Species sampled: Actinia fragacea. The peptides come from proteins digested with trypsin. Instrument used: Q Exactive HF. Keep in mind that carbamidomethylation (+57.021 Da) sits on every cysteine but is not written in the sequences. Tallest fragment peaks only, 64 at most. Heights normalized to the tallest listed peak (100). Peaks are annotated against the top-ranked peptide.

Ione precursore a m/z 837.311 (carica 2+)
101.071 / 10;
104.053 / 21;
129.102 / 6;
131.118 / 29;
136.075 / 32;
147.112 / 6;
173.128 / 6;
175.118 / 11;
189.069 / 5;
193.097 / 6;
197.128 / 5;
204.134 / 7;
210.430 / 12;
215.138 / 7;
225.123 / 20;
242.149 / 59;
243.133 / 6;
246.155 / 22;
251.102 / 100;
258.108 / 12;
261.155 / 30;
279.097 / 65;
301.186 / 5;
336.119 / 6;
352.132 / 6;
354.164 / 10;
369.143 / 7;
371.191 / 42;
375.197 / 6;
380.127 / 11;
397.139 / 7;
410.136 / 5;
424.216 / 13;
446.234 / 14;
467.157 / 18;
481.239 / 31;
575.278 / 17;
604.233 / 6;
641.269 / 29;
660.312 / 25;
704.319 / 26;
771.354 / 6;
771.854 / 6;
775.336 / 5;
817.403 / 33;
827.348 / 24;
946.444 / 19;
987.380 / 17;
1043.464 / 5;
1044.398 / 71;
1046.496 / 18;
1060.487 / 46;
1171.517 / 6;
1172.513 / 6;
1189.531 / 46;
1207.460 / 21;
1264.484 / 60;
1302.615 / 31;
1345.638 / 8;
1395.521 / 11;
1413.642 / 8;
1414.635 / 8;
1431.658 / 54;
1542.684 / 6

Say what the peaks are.
147.112 (y_1), 204.134 (y_2), 261.155 (y_3), 424.216 (y_4), 481.239 (y_5), 641.269 (y_6), 827.348 (y_7), 987.380 (y_8), 1044.398 (y_9), 1207.460 (y_10), 604.233 (y_10(2+)), 1264.484 (y_11), 1395.521 (y_12), 279.097 (b_2), 410.136 (b_3), 467.157 (b_4), 129.102 (y_1-H2O), 251.102 (a_2), 189.069 (int. MG), 352.132 (int. YMG), 104.053 (Imm-M), 136.075 (Imm-Y)

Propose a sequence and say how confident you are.
DYMGYGCWCGYGGK
Conf.: 99%
Probably co-isolated: LQELENELEEAEAR/2 at m/z 836.90, with 175.118 (y_1), 242.149 (b_2), 246.155 (y_2), 371.191 (b_3), 375.197 (y_3), 446.234 (y_4), 575.278 (y_5), 704.319 (y_6), 817.403 (y_7), 946.444 (y_8), 1060.487 (y_9), 1189.531 (y_10), 1302.615 (y_11), 1431.658 (y_12)